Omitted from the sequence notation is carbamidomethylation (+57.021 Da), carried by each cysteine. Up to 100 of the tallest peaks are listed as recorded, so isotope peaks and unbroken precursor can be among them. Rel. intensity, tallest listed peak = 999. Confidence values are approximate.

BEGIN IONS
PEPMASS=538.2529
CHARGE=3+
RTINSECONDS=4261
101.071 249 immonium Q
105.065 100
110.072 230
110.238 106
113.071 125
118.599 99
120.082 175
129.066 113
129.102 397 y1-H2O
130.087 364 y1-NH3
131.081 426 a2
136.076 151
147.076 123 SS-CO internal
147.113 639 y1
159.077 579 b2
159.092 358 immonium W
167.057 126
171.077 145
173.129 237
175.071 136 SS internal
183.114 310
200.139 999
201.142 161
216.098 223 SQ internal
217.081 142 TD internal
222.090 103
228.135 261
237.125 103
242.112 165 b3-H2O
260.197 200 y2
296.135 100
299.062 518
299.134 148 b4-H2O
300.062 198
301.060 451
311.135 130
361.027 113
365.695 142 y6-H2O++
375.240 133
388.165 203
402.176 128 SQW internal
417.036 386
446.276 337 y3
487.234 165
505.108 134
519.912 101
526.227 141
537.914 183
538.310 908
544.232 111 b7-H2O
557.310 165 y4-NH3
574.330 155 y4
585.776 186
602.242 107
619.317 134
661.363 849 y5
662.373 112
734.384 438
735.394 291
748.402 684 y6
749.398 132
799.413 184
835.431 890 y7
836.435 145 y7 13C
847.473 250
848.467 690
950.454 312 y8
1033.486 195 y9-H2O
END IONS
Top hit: ASTGTGSTDSSSQWLK
Posterior probability: 99%
Molecular formula: C66H105N19O28
Mass error: -0.5 ppm
Matched intensity: 45%
Backbone bonds with an ion: 9 of 15
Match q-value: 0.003
Source protein: D-lactate dehydrogenase [cytochrome] 1, mitochondrial (DLD1, P32891)
Location: 30-45
Organism: Saccharomyces cerevisiae
Neutral mass: 1611.737 Da

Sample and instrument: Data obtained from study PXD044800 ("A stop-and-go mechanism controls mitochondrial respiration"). Sample from Saccharomyces cerevisiae. The study asks how assembly of respiratory complex IV and ATP synthase (complex V) is coordinated in yeast mitochondria, identifying the protein Mra1 as a brake on complex IV assembly. Mitochondria from wild-type and knockout yeast were analysed by complexome profiling (blue-native gel slices) and by differential label-free proteomics of triplicate mitochondrial preparations. Recorded for this sample: material: mitochondria. Enzymatic digestion was performed using trypsin. Analysis was carried out on Orbitrap Exploris 480.